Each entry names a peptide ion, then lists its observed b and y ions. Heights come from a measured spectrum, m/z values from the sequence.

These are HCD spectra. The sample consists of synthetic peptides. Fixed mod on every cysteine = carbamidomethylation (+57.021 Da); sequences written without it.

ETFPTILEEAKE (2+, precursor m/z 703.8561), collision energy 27
1. 1176.615 -- 140 "y10"
2. 1029.546 -- 1000 "y9"
3. 932.494 -- 160 "y8"
4. 831.446 -- 140 "y7"
5. 718.362 -- 360 "y6"
6. 689.350 -- 10 "b6"
7. 605.278 -- 150 "y5"
8. 588.811 -- 410 "y10 2+"
9. 515.277 -- 790 "y9 2+"
10. 476.235 -- 80 "y4"
11. 378.166 -- 40 "b3"
12. 347.193 -- 90 "y3"
13. 276.155 -- 90 "y2"
14. 231.098 -- 160 "b2"
15. 148.060 -- 40 "y1"

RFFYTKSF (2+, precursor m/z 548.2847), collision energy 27
1. 930.483 -- 70 "b7"
2. 843.451 -- 1000 "b6"
3. 715.356 -- 770 "b5"
4. 614.309 -- 250 "b4"
5. 482.261 -- 50 "y4"
6. 465.745 -- 630 "b7 2+"
7. 451.245 -- 90 "b3"
8. 422.229 -- 60 "b6 2+"
9. 381.213 -- 100 "y3"
10. 253.118 -- 620 "y2"
11. 166.086 -- 290 "y1"

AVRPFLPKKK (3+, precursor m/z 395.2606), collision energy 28
1. 909.567 -- 30 "b8"
2. 684.419 -- 220 "b6"
3. 613.440 -- 20 "y5"
4. 571.335 -- 1000 "b5"
5. 556.869 -- 80 "y9 2+"
6. 519.335 -- 30 "b9 2+"
7. 507.335 -- 70 "y8 2+"
8. 500.355 -- 660 "y4"
9. 429.284 -- 10 "y7 2+"
10. 424.267 -- 20 "b4"
11. 403.303 -- 80 "y3"
12. 342.713 -- 30 "b6 2+"
13. 327.214 -- 80 "b3"
14. 307.223 -- 10 "y5 2+"
15. 286.171 -- 40 "b5 2+"
16. 275.208 -- 160 "y2"
17. 250.681 -- 250 "y4 2+"
18. 171.113 -- 20 "b2"
19. 147.113 -- 60 "y1"

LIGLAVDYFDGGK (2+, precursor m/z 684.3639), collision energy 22
1. 1254.636 -- 20 "y12"
2. 1141.552 -- 1000 "y11"
3. 1107.572 -- 20 "b10"
4. 1084.531 -- 70 "y10"
5. 992.545 -- 10 "b9"
6. 971.447 -- 680 "y9"
7. 900.410 -- 470 "y8"
8. 845.477 -- 10 "b8"
9. 801.341 -- 380 "y7"
10. 686.314 -- 130 "y6"
11. 682.413 -- 50 "b7"
12. 627.822 -- 140 "y12 2+"
13. 571.280 -- 140 "y11 2+"
14. 567.386 -- 170 "b6"
15. 542.769 -- 20 "y10 2+"
16. 523.251 -- 80 "y5"
17. 486.227 -- 30 "y9 2+"
18. 468.318 -- 300 "b5"
19. 397.281 -- 360 "b4"
20. 376.183 -- 60 "y4"
21. 284.197 -- 590 "b3"
22. 261.156 -- 100 "y3"
23. 227.175 -- 960 "b2"
24. 204.134 -- 10 "y2"
25. 147.113 -- 10 "y1"

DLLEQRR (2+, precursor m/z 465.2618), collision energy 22
1. 755.405 -- 60 "b6"
2. 701.405 -- 10 "y5"
3. 588.321 -- 20 "y4"
4. 471.245 -- 30 "b4"
5. 459.279 -- 50 "y3"
6. 407.748 -- 1000 "y6 2+"
7. 351.206 -- 40 "y5 2+"
8. 342.202 -- 30 "b3"
9. 229.118 -- 70 "b2"
10. 175.119 -- 70 "y1"

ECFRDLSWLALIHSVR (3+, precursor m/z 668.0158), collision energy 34
1. 1504.762 -- 30 "b12"
2. 1391.678 -- 100 "b11"
3. 1278.594 -- 180 "b10"
4. 1207.556 -- 100 "b9"
5. 1094.472 -- 500 "b8"
6. 908.568 -- 280 "y8"
7. 908.393 -- 360 "b7"
8. 821.361 -- 70 "b6"
9. 795.484 -- 1000 "y7"
10. 724.446 -- 550 "y6"
11. 708.277 -- 40 "b5"
12. 639.800 -- 50 "b10 2+"
13. 611.362 -- 710 "y5"
14. 604.282 -- 80 "b9 2+"
15. 547.740 -- 100 "b8 2+"
16. 498.278 -- 810 "y4"
17. 454.787 -- 70 "y8 2+"
18. 411.184 -- 20 "b6 2+"
19. 398.245 -- 150 "y7 2+"
20. 362.727 -- 80 "y6 2+"
21. 361.219 -- 300 "y3"
22. 306.185 -- 140 "y5 2+"
23. 290.081 -- 30 "b2"
24. 274.187 -- 60 "y2"
25. 249.643 -- 270 "y4 2+"
26. 175.119 -- 180 "y1"

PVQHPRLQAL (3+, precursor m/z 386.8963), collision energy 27
1. 828.484 -- 34 "b7"
2. 697.436 -- 348 "y6"
3. 531.314 -- 90 "y9 2+"
4. 514.293 -- 494 "b9 2+"
5. 478.775 -- 1000 "b8 2+"
6. 462.246 -- 135 "b4"
7. 417.751 -- 67 "y7 2+"
8. 414.746 -- 112 "b7 2+"
9. 358.204 -- 124 "b6 2+"
10. 349.221 -- 45 "y6 2+"
11. 325.187 -- 191 "b3"
12. 231.627 -- 124 "b4 2+"
13. 203.139 -- 112 "y2"
14. 197.128 -- 157 "b2"
15. 132.102 -- 641 "y1"

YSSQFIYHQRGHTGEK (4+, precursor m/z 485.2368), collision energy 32
1. 1212.587 -- 50 "y10"
2. 1049.524 -- 40 "y9"
3. 912.465 -- 70 "y8"
4. 844.419 -- 20 "y14 2+"
5. 800.903 -- 160 "y13 2+"
6. 736.873 -- 1000 "y12 2+"
7. 663.339 -- 570 "y11 2+"
8. 628.305 -- 20 "y6"
9. 606.797 -- 710 "y10 2+"
10. 592.292 -- 50 "y15 3+"
11. 571.283 -- 20 "y5"
12. 563.281 -- 100 "y14 3+"
13. 525.265 -- 370 "y9 2+"
14. 491.585 -- 60 "y12 3+"
15. 456.736 -- 60 "y8 2+"
16. 442.562 -- 50 "y11 3+"
17. 434.225 -- 100 "y4"
18. 404.867 -- 40 "y10 3+"
19. 350.513 -- 20 "y9 3+"
20. 333.177 -- 60 "y3"
21. 251.103 -- 90 "b2"
22. 147.113 -- 120 "y1"

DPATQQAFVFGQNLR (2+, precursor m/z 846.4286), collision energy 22
1. 1479.770 -- 20 "y13"
2. 1408.733 -- 90 "y12"
3. 1307.686 -- 230 "y11"
4. 1290.611 -- 80 "b12"
5. 1179.627 -- 390 "y10"
6. 1162.553 -- 60 "b11"
7. 1105.531 -- 250 "b10"
8. 1051.568 -- 580 "y9"
9. 980.531 -- 670 "y8"
10. 958.463 -- 490 "b9"
11. 859.394 -- 380 "b8"
12. 833.463 -- 580 "y7"
13. 788.915 -- 200 "y14 2+"
14. 740.389 -- 70 "y13 2+"
15. 734.394 -- 1000 "y6"
16. 712.326 -- 530 "b7"
17. 704.870 -- 200 "y12 2+"
18. 654.346 -- 110 "y11 2+"
19. 641.289 -- 420 "b6"
20. 590.317 -- 20 "y10 2+"
21. 587.326 -- 680 "y5"
22. 530.305 -- 80 "y4"
23. 513.230 -- 300 "b5"
24. 402.246 -- 170 "y3"
25. 385.172 -- 400 "b4"
26. 288.203 -- 80 "y2"
27. 284.124 -- 220 "b3"
28. 213.087 -- 90 "b2"
29. 175.119 -- 130 "y1"

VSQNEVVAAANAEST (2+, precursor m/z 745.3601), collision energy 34
1. 1154.580 -- 80 "b12"
2. 969.500 -- 100 "b10"
3. 898.463 -- 220 "b9"
4. 827.426 -- 300 "b8"
5. 756.389 -- 280 "b7"
6. 734.332 -- 80 "y8"
7. 657.320 -- 570 "b6"
8. 558.252 -- 960 "b5"
9. 521.220 -- 70 "y5"
10. 429.209 -- 210 "b4"
11. 407.177 -- 50 "y4"
12. 336.140 -- 110 "y3"
13. 315.166 -- 220 "b3"
14. 207.098 -- 1000 "y2"
15. 187.108 -- 120 "b2"
16. 120.066 -- 630 "y1"

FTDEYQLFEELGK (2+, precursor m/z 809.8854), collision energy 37
1. 1471.695 -- 20 "y12"
2. 1370.647 -- 50 "y11"
3. 1255.620 -- 20 "y10"
4. 1126.578 -- 90 "y9"
5. 963.515 -- 110 "y8"
6. 897.399 -- 20 "b7"
7. 835.456 -- 340 "y7"
8. 784.315 -- 20 "b6"
9. 722.372 -- 500 "y6"
10. 656.256 -- 30 "b5"
11. 575.304 -- 420 "y5"
12. 493.193 -- 170 "b4"
13. 446.261 -- 480 "y4"
14. 364.150 -- 440 "b3"
15. 317.218 -- 820 "y3"
16. 249.123 -- 640 "b2"
17. 204.134 -- 1000 "y2"
18. 147.113 -- 240 "y1"

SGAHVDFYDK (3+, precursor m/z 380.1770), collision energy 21
1. 923.426 -- 10 "y7"
2. 786.367 -- 120 "y6"
3. 714.321 -- 70 "b7"
4. 687.298 -- 140 "y5"
5. 572.271 -- 110 "y4"
6. 567.252 -- 70 "b6"
7. 526.246 -- 1000 "y9 2+"
8. 497.735 -- 310 "y8 2+"
9. 462.217 -- 220 "y7 2+"
10. 425.203 -- 140 "y3"
11. 393.687 -- 10 "y6 2+"
12. 353.157 -- 70 "b4"
13. 286.639 -- 20 "y4 2+"
14. 284.130 -- 50 "b6 2+"
15. 262.140 -- 80 "y2"
16. 147.113 -- 100 "y1"
17. 145.061 -- 70 "b2"

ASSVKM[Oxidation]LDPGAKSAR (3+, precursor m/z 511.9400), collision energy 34
1. 848.418 -- 60 "b8"
2. 686.394 -- 70 "y7"
3. 620.307 -- 10 "b6"
4. 595.322 -- 20 "y11 2+"
5. 589.342 -- 100 "y6"
6. 532.320 -- 40 "y5"
7. 461.283 -- 40 "y4"
8. 345.177 -- 20 "b4"
9. 343.701 -- 1000 "y7 2+"
10. 333.188 -- 40 "y3"
11. 295.174 -- 40 "y6 2+"
12. 175.119 -- 10 "y1"
13. 159.076 -- 20 "b2"

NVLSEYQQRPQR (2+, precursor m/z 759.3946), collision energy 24
1. 1343.670 -- 295 "b11"
2. 1304.671 -- 53 "y10"
3. 1191.587 -- 53 "y9"
4. 1118.559 -- 347 "b9"
5. 706.341 -- 53 "b6"
6. 702.373 -- 53 "y11 2+"
7. 652.839 -- 211 "y10 2+"
8. 596.297 -- 105 "y9 2+"
9. 556.331 -- 53 "y4"
10. 543.277 -- 42 "b5"
11. 488.260 -- 1000 "y7 2+"
12. 414.235 -- 74 "b4"
13. 400.230 -- 579 "y3"
14. 327.203 -- 221 "b3"
15. 214.119 -- 568 "b2"
16. 175.119 -- 400 "y1"